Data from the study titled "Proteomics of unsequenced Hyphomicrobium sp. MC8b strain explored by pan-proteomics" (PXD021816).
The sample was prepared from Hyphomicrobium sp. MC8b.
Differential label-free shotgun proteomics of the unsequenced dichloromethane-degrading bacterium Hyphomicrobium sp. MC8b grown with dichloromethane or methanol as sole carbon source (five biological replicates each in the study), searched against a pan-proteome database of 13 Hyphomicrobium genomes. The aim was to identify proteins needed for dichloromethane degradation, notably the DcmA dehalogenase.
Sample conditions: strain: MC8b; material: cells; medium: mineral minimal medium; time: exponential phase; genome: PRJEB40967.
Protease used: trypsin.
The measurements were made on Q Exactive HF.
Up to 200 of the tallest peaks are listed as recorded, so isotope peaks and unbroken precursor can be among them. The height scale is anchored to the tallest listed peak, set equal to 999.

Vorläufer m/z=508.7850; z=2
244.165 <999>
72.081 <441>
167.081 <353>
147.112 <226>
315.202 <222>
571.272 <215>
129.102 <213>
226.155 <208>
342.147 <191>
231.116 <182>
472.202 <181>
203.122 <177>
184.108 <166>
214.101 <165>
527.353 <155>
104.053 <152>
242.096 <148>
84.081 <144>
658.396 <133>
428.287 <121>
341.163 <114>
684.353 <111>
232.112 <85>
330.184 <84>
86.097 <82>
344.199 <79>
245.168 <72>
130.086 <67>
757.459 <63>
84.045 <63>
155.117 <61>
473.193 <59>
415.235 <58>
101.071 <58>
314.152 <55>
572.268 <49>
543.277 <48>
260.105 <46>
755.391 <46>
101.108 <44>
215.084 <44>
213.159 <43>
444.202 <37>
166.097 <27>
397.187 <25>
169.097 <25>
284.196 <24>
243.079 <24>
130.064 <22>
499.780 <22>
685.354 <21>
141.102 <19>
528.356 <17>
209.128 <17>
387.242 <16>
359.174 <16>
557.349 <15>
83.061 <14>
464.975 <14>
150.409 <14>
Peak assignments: 72.08 is immonium V, 84.05 is immonium Q-NH3, 84.08 is immonium K-NH3, 86.10 is immonium L/I, 101.07 is a1, 101.11 is immonium K, 104.05 is immonium M, 129.10 is y1-H2O, 130.09 is y1-NH3, 141.10 is int. AP-CO, 147.11 is y1, 169.10 is int. AP, 203.12 is int. MV-CO, 213.16 is int. VL, 226.16 is y2-H2O, 231.12 is int. MV, 232.11 is a2, 242.10 is b2-H2O, 243.08 is b2-NH3, 244.17 is y2, 245.17 is y2 iso1, 260.11 is b2, 284.20 is int. VLA, 315.20 is y3, 330.18 is int. VMV, 341.16 is b3-H2O, 342.15 is b3-NH3, 344.20 is int. MVL, 359.17 is b3, 415.24 is int. MVLA, 428.29 is y4, 472.20 is b4-H2O, 499.78 is precursor-H2O++, 527.35 is y5, 528.36 is y5 iso1, 571.27 is b5-H2O, 658.40 is y6, 684.35 is b6-H2O, 685.35 is b6-H2O iso1, 755.39 is b7-H2O, 757.46 is y7
Peptide call: QMVMVLAPK
Est. probability: 99%
Explained intensity: 82%; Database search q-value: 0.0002; Precursor neutral mass: 1015.555 Da; Residues the ladder does not order: Q1-M2